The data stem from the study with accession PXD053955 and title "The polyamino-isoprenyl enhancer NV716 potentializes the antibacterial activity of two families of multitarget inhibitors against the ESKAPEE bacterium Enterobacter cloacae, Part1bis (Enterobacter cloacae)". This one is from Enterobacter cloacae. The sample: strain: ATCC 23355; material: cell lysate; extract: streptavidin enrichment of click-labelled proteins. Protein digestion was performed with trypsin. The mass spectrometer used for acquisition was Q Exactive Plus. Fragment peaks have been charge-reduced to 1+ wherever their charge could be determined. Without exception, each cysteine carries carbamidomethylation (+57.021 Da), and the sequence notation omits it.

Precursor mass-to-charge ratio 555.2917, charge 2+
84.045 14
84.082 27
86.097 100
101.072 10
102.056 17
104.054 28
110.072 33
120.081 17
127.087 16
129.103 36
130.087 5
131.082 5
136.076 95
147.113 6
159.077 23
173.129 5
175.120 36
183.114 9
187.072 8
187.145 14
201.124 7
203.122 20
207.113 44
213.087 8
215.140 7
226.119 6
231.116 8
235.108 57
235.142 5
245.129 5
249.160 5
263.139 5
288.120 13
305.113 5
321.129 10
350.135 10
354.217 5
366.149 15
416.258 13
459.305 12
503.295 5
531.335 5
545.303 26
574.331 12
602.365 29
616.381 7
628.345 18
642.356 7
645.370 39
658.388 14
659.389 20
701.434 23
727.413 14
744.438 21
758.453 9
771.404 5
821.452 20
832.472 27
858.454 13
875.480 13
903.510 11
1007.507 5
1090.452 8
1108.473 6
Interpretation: YAMVADIK[Carbamyl]R
Confidence: 90%
Modified residues: carbamylation on K8 | Formula: C48H80N14O14S
Identified fragments:
86.097  imm. L/I
104.054  imm. M
136.076  imm. Y
159.077  int AD-CO
175.120  y1+
187.072  int AD
203.122  int MV-CO
207.113  a2+
231.116  int MV
235.108  b2+
366.149  b3+
459.305  y3+
574.331  y4+
628.345  y5-NH3+
645.370  y5+
727.413  y6-NH3+
744.438  y6+
858.454  y7-NH3+
875.480  y7+